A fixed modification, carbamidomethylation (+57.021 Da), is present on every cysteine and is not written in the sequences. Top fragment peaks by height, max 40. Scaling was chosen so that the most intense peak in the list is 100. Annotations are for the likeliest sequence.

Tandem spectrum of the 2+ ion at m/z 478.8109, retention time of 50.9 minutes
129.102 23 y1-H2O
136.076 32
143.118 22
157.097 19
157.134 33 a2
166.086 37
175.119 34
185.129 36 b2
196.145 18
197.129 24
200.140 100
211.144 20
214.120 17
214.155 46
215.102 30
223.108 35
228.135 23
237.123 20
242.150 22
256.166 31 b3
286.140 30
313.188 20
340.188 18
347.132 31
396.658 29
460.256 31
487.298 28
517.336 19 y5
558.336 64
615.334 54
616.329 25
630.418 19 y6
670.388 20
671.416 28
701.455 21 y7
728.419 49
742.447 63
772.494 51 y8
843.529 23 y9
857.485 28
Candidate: LAAALGLTVK (99%)
Elemental formula: C44H81N11O12
Calculated monoisotopic mass: 955.6066 Da
Mass error: +0.7 ppm
Intensity explained: 20%
Order not shown by the fragments: G6-K10
Probably mixed in: VDALAALQR/2 at m/z 478.78, with 175.119 is y1 | 215.102 is b2 | 286.140 is b3 | 487.298 is y4 | 558.336 is y5 | 671.416 is y6 | 857.485 is y8

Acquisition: The sample under study is from Moorella thermoacetica ATCC 39073. Sample conditions: strain: ATCC 39073. The proteins had been digested by trypsin. How were the spectra acquired? On Orbitrap Fusion Lumos, using HCD.